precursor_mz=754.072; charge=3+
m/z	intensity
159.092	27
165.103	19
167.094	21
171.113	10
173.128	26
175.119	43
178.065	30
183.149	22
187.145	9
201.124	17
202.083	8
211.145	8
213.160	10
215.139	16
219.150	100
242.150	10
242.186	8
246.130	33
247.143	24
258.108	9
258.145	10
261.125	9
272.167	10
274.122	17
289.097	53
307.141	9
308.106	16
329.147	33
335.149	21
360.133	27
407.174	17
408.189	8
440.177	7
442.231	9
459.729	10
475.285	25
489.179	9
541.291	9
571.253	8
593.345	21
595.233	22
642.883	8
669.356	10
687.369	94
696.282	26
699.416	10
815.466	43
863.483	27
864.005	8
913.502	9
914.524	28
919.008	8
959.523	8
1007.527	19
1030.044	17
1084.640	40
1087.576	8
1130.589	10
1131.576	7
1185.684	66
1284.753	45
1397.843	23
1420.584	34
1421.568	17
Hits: {"VFC(+57.02)QAEQIVTGLVKPDSLQK": "very high, 99%"}
Mods: carbamidomethylation on C3; Molecular formula: C100H166N26O31S; Theoretical neutral mass: 2259.1933 Da; Bonds covered: 11 of 19; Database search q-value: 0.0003; Source protein: Complement component C3 (DPMN_187056, A0A9D4I8Q4); Protein positions: 896-915; Measured neutral mass: 2259.194 Da
Identified fragments: y4 (475.285) | y6 (687.369) | y7 (815.466) | y8 (914.524) | y10 (1084.640) | y11 (1185.684) | y11++ (593.345) | y12 (1284.753) | y12++ (642.883) | y13 (1397.843) | y13++ (699.416) | y16++ (863.483) | y18++ (1007.527) | b2 (247.143) | b3 (407.174) | y2-NH3 (258.145) | y6-H2O (669.356) | y17-NH3++ (919.008) | a2 (219.150) | GL internal (171.113) | VT-CO internal (173.128) | VT internal (201.124) | IV internal (213.160) | QI internal (242.150) | EQ internal (258.108) | C(+57.02)Q internal (289.097) | FC(+57.02) internal (308.106) | QAE internal (329.147) | C(+57.02)QA internal (360.133) | AEQI internal (442.231) | C(+57.02)QAE internal (489.179)

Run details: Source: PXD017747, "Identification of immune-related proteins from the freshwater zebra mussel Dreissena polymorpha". The sample was sourced from Dreissena polymorpha. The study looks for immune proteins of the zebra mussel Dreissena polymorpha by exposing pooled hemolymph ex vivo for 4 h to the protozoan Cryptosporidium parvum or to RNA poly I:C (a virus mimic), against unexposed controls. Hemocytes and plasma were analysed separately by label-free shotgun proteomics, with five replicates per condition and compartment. The peptides come from proteins digested with trypsin. Acquired on Q Exactive HF.